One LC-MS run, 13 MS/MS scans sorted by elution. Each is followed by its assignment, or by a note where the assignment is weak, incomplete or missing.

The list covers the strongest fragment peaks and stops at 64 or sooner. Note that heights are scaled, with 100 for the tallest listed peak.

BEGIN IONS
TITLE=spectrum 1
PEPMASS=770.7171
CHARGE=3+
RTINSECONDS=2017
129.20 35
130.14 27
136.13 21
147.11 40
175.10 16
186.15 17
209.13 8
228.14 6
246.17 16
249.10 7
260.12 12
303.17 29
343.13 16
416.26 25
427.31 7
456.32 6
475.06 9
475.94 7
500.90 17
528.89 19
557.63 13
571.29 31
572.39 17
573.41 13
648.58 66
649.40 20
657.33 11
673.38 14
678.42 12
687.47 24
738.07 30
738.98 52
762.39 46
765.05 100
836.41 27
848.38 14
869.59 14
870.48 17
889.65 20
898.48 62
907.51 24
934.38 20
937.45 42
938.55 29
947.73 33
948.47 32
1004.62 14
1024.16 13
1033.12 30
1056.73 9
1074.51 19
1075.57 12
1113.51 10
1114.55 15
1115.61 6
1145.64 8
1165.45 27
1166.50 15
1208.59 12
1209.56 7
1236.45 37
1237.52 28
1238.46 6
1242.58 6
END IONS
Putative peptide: RADIDYNTSEAHTTYGVIGVK, 0.99
Modified residues: none; Measured neutral mass: 2309.129 Da; Residues the ladder does not order: R1-D3, Y6-N7, T8-E10, T14-G16
Annotation: a1 or y1-H2O (129.20) | immonium Y (136.13) | y1 (147.11) | y2 (246.17) | y3 (303.17) | b3 (343.13) | y4 (416.26) | b4 (456.32) | y10-H2O^2 (528.89) | b5 (571.29) | b12-H2O^2 (678.42) | b12^2 (687.47) | b13^2 (738.07) | parent-H2O^3 (765.05) | y8 (836.41) | b7 (848.38) | y16^2 (870.48) | b16^2 (898.48) | y9 (937.45) | y9 M+1 (938.55) | b17^2 (947.73) | b18^2 (1004.62) | b19-H2O^2 (1024.16) | b19^2 or y19-H2O^2 (1033.12) | y10 (1074.51) | y10 M+1 (1075.57) | y11 (1145.64) | b10 (1165.45) | b10 M+1 (1166.50) | b11 (1236.45) | b11 M+1 (1237.52)

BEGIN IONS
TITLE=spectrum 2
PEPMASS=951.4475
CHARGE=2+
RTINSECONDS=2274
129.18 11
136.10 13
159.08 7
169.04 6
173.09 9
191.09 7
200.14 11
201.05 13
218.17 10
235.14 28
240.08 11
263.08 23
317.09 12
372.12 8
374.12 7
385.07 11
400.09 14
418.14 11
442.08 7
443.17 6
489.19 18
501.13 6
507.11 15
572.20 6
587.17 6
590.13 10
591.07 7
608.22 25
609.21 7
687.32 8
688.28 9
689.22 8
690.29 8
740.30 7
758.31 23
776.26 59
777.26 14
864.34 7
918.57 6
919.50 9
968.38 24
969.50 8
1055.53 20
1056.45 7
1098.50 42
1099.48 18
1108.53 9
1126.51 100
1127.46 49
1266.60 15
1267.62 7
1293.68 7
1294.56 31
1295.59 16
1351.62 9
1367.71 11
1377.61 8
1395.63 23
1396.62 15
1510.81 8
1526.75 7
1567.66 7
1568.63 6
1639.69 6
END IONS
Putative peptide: YVLTGRYDSAPATDGSGTA, 0.99
Modified residues: none; Protein's organism: Streptomyces avidinii; Measured neutral mass: 1900.880 Da; Residues the ladder does not order: Y1-V2, T4-R6, Y7-D8, P11-A12, S16-G17, T18-A19
Annotation: y2-H2O (173.09) | y2 (191.09) | a2 (235.14) | b2 (263.08) | y4-H2O (317.09) | y5-H2O (374.12) | y6-H2O (489.19) | y6 (507.11) | y7-H2O (590.13) | y7 (608.22) | y7 M+1 (609.21) | b6 (690.29) | y9-H2O (758.31) | y9 (776.26) | y9 M+1 (777.26) | b8 (968.38) | b8 M+1 (969.50) | b9 (1055.53) | b9 M+1 (1056.45) | a10 (1098.50) | b10-H2O (1108.53) | b10 (1126.51) | b10 M+1 (1127.46) | a12 (1266.60) | b12 (1294.56) | b12 M+1 (1295.59) | b13-H2O (1377.61) | b13 (1395.63) | b13 M+1 (1396.62) | b14 (1510.81) | y16 (1526.75) | b15 (1567.66) | b15 M+1 (1568.63) | y17 (1639.69)

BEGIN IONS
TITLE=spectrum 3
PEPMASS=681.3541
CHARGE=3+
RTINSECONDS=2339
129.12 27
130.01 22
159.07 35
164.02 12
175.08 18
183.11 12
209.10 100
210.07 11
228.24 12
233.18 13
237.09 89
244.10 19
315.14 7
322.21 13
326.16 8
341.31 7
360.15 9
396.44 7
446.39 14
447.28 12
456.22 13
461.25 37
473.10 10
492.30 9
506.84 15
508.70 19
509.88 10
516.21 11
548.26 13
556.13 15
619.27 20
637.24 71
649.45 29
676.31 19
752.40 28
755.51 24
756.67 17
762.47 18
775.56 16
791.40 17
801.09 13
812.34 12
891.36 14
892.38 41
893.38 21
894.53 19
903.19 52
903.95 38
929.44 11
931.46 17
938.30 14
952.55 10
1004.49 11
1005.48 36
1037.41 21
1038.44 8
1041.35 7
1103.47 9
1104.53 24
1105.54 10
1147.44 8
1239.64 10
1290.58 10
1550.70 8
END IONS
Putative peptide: HVPGTPYWVITN[Deamidated]TNTGRK, 0.75 / HVPGTPYWVITNTN[Deamidated]TGRK, 0.25
The site of the modification is ambiguous.
Measured neutral mass: 2041.040 Da
Annotation (first sequence): y1-H2O (129.12) | immonium W (159.07) | a2 (209.10) | b2 (237.09) | y3 (360.15) | y7^2 (396.44) | y4 (461.25) | b5 (492.30) | y11-H2O^2 or y11-NH3^2 (637.24) | y6 (676.31) | b7 (752.40) | y7 (791.40) | y8 (892.38) | y8 M+1 (893.38) | y16^2 (903.19) | b8 (938.30) | y9 (1005.48) | b9 (1037.41) | b9 M+1 (1038.44) | y10 (1104.53) | y10 M+1 (1105.54) | y11 (1290.58) | y13 (1550.70)

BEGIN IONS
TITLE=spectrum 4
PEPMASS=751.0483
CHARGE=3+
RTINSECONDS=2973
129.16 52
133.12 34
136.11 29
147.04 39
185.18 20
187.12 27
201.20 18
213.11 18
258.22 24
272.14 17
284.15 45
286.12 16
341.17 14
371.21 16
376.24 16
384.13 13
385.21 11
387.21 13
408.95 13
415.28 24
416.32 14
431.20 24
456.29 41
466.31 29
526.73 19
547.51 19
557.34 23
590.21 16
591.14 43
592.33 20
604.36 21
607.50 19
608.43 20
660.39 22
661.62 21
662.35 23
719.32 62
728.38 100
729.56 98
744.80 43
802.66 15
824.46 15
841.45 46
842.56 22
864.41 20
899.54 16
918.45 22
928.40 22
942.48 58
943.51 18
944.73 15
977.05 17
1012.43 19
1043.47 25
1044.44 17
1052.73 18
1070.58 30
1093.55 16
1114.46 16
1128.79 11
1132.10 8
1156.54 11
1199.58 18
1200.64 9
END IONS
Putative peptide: RDATFKPDYLDGLVM[Oxidation]HVEK selected as M+1, 0.99
Modified residues: oxidation on M15; Measured neutral mass: 2250.123 Da (M+1 peak); Residues the ladder does not order: R1-D2, A3-F5, G12-E18
Annotation: a1 or y1-H2O (129.16) | immonium Y (136.11) | y1 (147.04) | b2 (272.14) | b7^2 (408.95) | b8^2 (466.31) | b5 (591.14) | b5 M+1 (592.33) | b10^2 (604.36) | y11^2 or y17^3 (660.39) | b6 (719.32) | parent-H2O^3 (744.80) | y8 (928.40) | y9 (1043.47) | y9 M+1 (1044.44) | b18^2 (1052.73) | y10 (1156.54)

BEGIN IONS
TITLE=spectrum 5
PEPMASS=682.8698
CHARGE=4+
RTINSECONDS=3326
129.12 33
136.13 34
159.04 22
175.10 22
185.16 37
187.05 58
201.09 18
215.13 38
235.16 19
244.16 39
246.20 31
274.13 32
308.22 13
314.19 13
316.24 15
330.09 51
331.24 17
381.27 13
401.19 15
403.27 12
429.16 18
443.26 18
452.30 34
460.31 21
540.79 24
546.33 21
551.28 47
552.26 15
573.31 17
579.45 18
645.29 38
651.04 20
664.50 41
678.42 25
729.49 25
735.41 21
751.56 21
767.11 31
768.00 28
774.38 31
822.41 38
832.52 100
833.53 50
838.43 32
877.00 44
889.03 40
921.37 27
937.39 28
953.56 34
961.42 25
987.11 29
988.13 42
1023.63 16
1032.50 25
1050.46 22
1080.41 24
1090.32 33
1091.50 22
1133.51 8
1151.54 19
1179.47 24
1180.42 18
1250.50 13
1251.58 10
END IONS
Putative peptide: VDDVLNVSGHRLGTAEIESALVAHPK selected as M+1, 0.99
Modified residues: none; Measured neutral mass: 2727.450 Da (M+1 peak); Residues the ladder does not order: N6-V7, S8-E16, P25-K26
Annotation: y1-H2O (129.12) | a2 (187.05) | b2 (215.13) | y2 (244.16) | b3 (330.09) | y3 (381.27) | a4 (401.19) | b4 (429.16) | y4 (452.30) | y5 (551.28) | y5 M+1 (552.26) | y6 (664.50) | parent-H2O^4 (678.42) | y21^3 (729.49) | y7 (735.41) | y22^3 (767.11) | y8 (822.41) | b16^2 (832.52) | y24^3 (838.43) | y25^3 (877.00) | b17^2 (889.03) | b18^2 (953.56) | y19^2 (987.11) | b19-H2O^2 (988.13) | b20-H2O^2 (1023.63) | b20^2 (1032.50)

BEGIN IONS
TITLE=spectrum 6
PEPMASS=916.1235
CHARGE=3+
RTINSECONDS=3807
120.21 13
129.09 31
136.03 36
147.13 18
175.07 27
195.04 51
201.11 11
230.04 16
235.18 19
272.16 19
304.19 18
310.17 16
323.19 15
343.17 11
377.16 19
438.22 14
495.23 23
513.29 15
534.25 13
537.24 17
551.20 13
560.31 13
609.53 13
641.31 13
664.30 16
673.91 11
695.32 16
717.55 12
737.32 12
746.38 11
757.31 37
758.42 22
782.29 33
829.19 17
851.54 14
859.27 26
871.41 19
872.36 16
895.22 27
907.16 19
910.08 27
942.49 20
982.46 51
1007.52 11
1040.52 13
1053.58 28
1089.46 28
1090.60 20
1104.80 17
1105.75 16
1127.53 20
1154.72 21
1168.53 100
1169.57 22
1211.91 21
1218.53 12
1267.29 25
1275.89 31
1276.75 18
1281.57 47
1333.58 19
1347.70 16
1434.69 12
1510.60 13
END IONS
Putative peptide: GHQDVEAAQAEYVEKFANPFPAAVR selected as M+2, 0.95
Modified residues: none; Protein's organism: Mus musculus; Measured neutral mass: 2745.349 Da (M+2 peak); Residues the ladder does not order: G1-H2, A8-A10, E11-V13, P19-F20, P21-V24
Annotation: immonium Y (136.03) | y1 (175.07) | b2 (195.04) | b3 (323.19) | b4 (438.22) | y5-H2O (495.23) | y5 (513.29) | b5 (537.24) | y11^2 (609.53) | b12-H2O^2 (641.31) | y12^2 (673.91) | b7 (737.32) | y7 (757.31) | y7 M+1 (758.42) | y8 (871.41) | y9 (942.49) | b10 (1007.52) | y19^2 (1040.52) | y10 (1089.46) | y10 M+1 (1090.60) | y20^2 (1104.80) | y22^2 (1211.91) | y23^2 (1275.89) | b14-NH3 (1510.60)

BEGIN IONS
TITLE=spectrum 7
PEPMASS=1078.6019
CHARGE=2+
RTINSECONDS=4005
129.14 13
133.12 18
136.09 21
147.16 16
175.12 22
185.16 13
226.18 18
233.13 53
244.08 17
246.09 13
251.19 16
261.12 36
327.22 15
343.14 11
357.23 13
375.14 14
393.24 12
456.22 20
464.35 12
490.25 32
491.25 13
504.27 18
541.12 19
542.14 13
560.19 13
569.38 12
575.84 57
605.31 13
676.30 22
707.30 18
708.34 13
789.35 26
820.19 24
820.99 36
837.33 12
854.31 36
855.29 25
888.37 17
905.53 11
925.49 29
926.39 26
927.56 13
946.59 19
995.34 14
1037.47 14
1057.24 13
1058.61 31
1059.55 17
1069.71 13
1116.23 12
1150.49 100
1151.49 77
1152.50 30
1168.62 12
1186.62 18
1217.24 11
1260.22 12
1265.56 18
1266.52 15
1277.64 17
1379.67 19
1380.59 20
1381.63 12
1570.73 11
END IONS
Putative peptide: VINELTEK[Carbamyl]QGIVLATGGGSVK, 0.90
Modified residues: carbamylation on K8; Measured neutral mass: 2155.189 Da; Residues the ladder does not order: V1-N3, T6-K8, G10-I11, G16-S19
Annotation: y1-H2O (129.14) | y1 (147.16) | a2 (185.16) | y2 (246.09) | b3 (327.22) | b4 (456.22) | y6 (504.27) | b5 (569.38) | y7 (605.31) | y8 (676.30) | y9 (789.35) | y10 (888.37) | y12 (1058.61) | y12 M+1 (1059.55) | parent-H2O^2 (1069.71) | y13-H2O (1168.62) | y13 (1186.62)

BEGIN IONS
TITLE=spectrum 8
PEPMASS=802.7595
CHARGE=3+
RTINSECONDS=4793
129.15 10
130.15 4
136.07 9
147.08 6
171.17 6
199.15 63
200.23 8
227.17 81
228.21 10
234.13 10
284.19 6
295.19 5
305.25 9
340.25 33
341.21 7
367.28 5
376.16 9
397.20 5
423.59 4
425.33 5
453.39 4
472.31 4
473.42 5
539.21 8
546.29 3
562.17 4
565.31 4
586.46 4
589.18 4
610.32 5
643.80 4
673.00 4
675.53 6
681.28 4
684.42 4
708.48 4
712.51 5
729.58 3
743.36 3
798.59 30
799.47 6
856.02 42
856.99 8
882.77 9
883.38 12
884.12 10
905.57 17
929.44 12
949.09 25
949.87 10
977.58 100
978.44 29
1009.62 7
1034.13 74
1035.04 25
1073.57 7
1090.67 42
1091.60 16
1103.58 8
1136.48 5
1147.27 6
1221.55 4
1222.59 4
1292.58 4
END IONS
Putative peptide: ILIIGSVN[Deamidated]GDRMPVAGMAAYAASK, 0.95
Modified residues: deamidation on N8; Measured neutral mass: 2405.257 Da; Residues the ladder does not order: G9-D10, R11-M12, V14-M17
Annotation: y1-H2O (129.15) | immonium Y (136.07) | y1 (147.08) | a2 (199.15) | b2 (227.17) | y2 (234.13) | y3 (305.25) | b3 (340.25) | y4 (376.16) | a4 (425.33) | b4 (453.39) | y5 (539.21) | y6 (610.32) | y7 (681.28) | b13^2 (684.42) | y14^2 (712.51) | y16^2 (798.59) | y17^2 (856.02) | y18^2 (905.57) | y19^2 (949.09) | y20^2 (977.58) | y21^2 (1034.13) | y22^2 (1090.67) | y12 (1136.48) | y23^2 (1147.27)

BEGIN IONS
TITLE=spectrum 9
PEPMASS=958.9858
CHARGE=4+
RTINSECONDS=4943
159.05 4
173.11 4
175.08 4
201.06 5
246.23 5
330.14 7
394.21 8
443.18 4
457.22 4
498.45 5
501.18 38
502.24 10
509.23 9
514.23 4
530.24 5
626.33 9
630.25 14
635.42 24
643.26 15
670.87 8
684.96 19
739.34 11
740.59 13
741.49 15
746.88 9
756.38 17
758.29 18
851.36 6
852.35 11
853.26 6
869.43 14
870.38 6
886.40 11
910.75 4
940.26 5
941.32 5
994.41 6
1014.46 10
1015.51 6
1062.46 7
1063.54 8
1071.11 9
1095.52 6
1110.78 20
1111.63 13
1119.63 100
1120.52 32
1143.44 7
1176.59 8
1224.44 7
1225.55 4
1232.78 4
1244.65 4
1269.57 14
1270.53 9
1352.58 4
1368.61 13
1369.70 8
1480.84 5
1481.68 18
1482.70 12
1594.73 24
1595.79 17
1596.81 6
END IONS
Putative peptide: AEELAEERILDVLIPPAKNN[Deamidated]WGQTEQQQEPSAAR selected as M+1, 0.40 / AEELAEERILDVLIPPAKN[Deamidated]NWGQTEQQQEPSAAR selected as M+1, 0.40 / AEELAEERILDVLIPPAKNNWGQ[Deamidated]TEQQQEPSAAR selected as M+1, 0.10
Measured neutral mass: 3831.914 Da (M+1 peak)
Annotation (first sequence): immonium W (159.05) | a2 (173.11) | y1 (175.08) | b2 (201.06) | y2 (246.23) | b3 (330.14) | b4 (443.18) | y5 (501.18) | y5 M+1 (502.24) | b5 (514.23) | y6 (630.25) | b11^2 (635.42) | b6 (643.26) | b12^2 (684.96) | b13^2 (741.49) | y20^3 (746.88) | y7 (758.29) | y8-NH3 (869.43) | y8-NH3 M+1 (870.38) | y8 (886.40) | b18^2 (994.41) | y9 (1014.46) | y9 M+1 (1015.51) | y19^2 (1071.11) | y20^2 (1119.63) | y10 (1143.44) | y22^2 (1232.78) | y11 (1244.65) | b11 (1269.57) | b11 M+1 (1270.53) | b12 (1368.61) | b12 M+1 (1369.70) | b13 (1481.68) | b13 M+1 (1482.70) | b14 (1594.73) | b14 M+1 (1595.79)

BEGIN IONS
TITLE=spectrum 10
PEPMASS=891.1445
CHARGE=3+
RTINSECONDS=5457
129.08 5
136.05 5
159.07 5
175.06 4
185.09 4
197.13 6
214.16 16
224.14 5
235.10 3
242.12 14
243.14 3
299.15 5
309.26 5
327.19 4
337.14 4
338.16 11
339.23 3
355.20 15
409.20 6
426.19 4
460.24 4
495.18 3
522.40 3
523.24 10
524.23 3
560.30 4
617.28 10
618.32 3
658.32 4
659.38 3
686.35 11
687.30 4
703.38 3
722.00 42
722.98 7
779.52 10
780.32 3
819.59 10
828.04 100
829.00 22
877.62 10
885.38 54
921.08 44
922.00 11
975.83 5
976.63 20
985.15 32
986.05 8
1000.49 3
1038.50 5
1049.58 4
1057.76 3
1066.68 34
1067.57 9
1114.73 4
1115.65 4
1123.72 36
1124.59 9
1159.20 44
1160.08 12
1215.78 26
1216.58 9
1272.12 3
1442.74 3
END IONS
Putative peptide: QLLANYQSVPN[Deamidated]NLISAIVDANRTR, 0.90
Modified residues: deamidation on N11; Measured neutral mass: 2670.412 Da; Residues the ladder does not order: Q7-S8, N12-D19, A20-T23
Annotation: immonium Y (136.05) | y1 (175.06) | a2 (214.16) | b2-H2O (224.14) | b2 (242.12) | y5^2 (309.26) | a3 (327.19) | b3-H2O (337.14) | b3-NH3 (338.16) | b3 (355.20) | b4-NH3 (409.20) | b4 (426.19) | b5-H2O (522.40) | b5-NH3 (523.24) | b5-NH3 M+1 (524.23) | y5 (617.28) | y5 M+1 (618.32) | b6-NH3 (686.35) | b6-NH3 M+1 (687.30) | b6 (703.38) | y13^2 (722.00) | y14^2 (779.52) | y15^2 (828.04) | y16^2 (877.62) | parent-H2O^3 (885.38) | y17^2 or b17^2 (921.08) | y18^2 (985.15) | b9-NH3 (1000.49) | y19^2 (1066.68) | y20^2 (1123.72) | y21^2 (1159.20) | y11 or y22^2 (1215.78) | y23^2 (1272.12) | y13 (1442.74)

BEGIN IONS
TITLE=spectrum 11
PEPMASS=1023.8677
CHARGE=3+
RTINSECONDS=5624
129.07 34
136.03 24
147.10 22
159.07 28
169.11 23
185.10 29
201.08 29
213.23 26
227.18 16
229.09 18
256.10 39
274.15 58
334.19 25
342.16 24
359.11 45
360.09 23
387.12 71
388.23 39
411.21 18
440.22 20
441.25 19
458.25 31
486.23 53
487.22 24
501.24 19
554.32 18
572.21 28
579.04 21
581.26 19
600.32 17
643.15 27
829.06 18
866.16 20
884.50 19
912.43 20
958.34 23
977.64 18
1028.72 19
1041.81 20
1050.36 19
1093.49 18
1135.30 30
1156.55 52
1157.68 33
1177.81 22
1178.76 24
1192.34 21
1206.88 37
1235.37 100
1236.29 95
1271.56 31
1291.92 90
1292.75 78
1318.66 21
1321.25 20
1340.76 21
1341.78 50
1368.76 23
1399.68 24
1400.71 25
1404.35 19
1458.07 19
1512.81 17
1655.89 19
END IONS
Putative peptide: GTDIVLGGSWQAEVAALEN[Deamidated]PTAEQIEKIK selected as M+1, 0.80 / GTDIVLGGSWQ[Deamidated]AEVAALENPTAEQIEKIK selected as M+1, 0.05
Measured neutral mass: 3068.581 Da (M+1 peak)
Annotation (first sequence): y1-H2O (129.07) | y1 (147.10) | b3-H2O (256.10) | b3 (274.15) | a4 (359.11) | b4 (387.12) | y3 (388.23) | a5 (458.25) | b5 (486.23) | y10^2 (579.04) | b6-H2O (581.26) | y20^2 (1135.30) | y10 (1156.55) | y10 M+1 (1157.68) | y21^2 (1178.76) | y22^2 (1206.88) | y23^2 (1235.37) | y11 (1271.56) | y24^2 (1291.92) | y25^2 (1341.78) | y12 (1400.71) | y15 (1655.89)

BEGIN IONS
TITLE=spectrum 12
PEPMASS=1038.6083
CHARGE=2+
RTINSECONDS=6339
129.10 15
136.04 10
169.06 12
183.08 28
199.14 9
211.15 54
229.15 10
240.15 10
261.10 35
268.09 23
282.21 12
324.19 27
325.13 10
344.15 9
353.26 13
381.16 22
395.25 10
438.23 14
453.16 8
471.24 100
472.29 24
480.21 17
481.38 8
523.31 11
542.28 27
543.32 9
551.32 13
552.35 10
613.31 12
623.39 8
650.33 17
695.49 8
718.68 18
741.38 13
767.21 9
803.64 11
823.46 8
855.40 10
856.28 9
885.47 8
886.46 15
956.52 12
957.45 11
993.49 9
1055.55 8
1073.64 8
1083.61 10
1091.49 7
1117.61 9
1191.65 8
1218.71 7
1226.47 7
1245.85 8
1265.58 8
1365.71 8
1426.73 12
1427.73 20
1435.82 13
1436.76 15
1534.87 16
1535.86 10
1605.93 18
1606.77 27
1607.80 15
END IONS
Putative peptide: GLPLGLVTNKPTPFVAPLLE, 0.99
Modified residues: none; Measured neutral mass: 2075.202 Da; Residues the ladder does not order: G1-P3, T8-K10, P11-T12, P13-F14, P17-L18, L19-E20
Annotation: a3 (240.15) | y2 (261.10) | b3 (268.09) | a4 (353.26) | b4 (381.16) | b5 (438.23) | y4-H2O (453.16) | y4 (471.24) | y4 M+1 (472.29) | a6 (523.31) | y5 (542.28) | y5 M+1 (543.32) | b6 (551.32) | y6-H2O (623.39) | b7 (650.33) | b16^2 (803.64) | y8 (885.47) | b10 (993.49) | b11-NH3 (1073.64) | y10 (1083.61) | b12 (1191.65) | y13 (1426.73) | b14 (1435.82) | b15 (1534.87) | b15 M+1 (1535.86) | b16 (1605.93)

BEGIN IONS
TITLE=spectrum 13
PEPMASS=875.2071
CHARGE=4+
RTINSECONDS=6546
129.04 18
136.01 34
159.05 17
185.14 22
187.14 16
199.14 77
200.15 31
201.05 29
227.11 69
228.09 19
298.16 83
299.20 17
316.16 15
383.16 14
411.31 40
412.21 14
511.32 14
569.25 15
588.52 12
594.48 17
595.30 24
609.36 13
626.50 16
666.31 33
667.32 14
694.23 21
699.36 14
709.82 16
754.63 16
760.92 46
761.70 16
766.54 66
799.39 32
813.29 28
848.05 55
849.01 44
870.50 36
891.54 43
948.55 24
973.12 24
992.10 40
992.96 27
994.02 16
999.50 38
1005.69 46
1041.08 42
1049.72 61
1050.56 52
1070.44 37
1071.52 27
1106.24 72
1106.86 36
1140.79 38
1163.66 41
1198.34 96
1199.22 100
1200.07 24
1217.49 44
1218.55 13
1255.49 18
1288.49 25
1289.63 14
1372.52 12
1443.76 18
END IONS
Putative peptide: RAVNRFM[Oxidation]LLLSTLYSLDAQAFAEATESLHGR selected as M+1, 0.99
Modified residues: oxidation on M7; Measured neutral mass: 3496.799 Da (M+1 peak); Residues the ladder does not order: R1-T12, S15-D17, T25-E26, S27-L28, H29-R31
Annotation: a1 (129.04) | immonium Y (136.01) | y3^2 (185.14) | y5 (569.25) | y11^2 (609.36) | b12^2 (709.82) | b20^3 (760.92) | b13^2 (766.54) | y7 (799.39) | b14^2 (848.05) | y8 (870.50) | b7 or b15^2 (891.54) | y9 (999.50) | b17^2 (1005.69) | b18^2 (1041.08) | y10 (1070.44) | y10 M+1 (1071.52) | b20^2 (1140.79) | y11 (1217.49) | y11 M+1 (1218.55) | y12 (1288.49) | y12 M+1 (1289.63)

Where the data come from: Protein cleavage by trypsin. The measurements used Orbitrap Fusion as the mass spectrometer and HCD for fragmentation. The fragment scans are low resolution (about ±0.5 m/z).